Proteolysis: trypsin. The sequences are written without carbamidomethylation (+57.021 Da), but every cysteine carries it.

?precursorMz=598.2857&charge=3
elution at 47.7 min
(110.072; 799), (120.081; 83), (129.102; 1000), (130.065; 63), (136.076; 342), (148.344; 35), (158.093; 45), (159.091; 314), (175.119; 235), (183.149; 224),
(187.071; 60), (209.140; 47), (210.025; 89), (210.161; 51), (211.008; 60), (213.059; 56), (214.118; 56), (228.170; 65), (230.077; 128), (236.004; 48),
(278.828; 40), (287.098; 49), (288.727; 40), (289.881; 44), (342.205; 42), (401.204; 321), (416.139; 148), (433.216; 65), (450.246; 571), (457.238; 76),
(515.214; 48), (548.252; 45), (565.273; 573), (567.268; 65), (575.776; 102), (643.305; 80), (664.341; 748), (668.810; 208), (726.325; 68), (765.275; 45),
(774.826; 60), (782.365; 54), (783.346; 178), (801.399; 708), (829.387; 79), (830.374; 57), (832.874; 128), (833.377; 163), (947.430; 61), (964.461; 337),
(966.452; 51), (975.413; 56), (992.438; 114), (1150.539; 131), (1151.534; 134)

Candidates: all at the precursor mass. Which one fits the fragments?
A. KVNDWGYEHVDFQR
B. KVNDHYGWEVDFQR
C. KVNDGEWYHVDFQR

Answer: C

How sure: high
Peak assignments:
110.072 → imm H
664.341 → y5
801.399 → y6
565.273 → y4
450.246 → y3
136.076 → imm Y
964.461 → y7
401.204 → y6++
159.091 → imm W
175.119 → y1
668.810 → y10++
783.346 → y12++
833.377 → y13++ M+1
416.139 → int NDGE
1151.534 → y8 M+1
1150.539 → y8
832.874 → y13++
230.077 → int ND
992.438 → b8
575.776 → y8++
120.081 → imm F
643.305 → b6
829.387 → b7
457.238 → b4
726.325 → y11++
228.170 → b2
433.216 → y3-NH3
567.268 → y8-NH3++
947.430 → y7-NH3
774.826 → y12-NH3++
187.071 → int GE
214.118 → int VN
975.413 → b8-NH3
210.161 → b2-H2O
287.098 → int NDG
548.252 → y4-NH3
158.093 → y1-NH3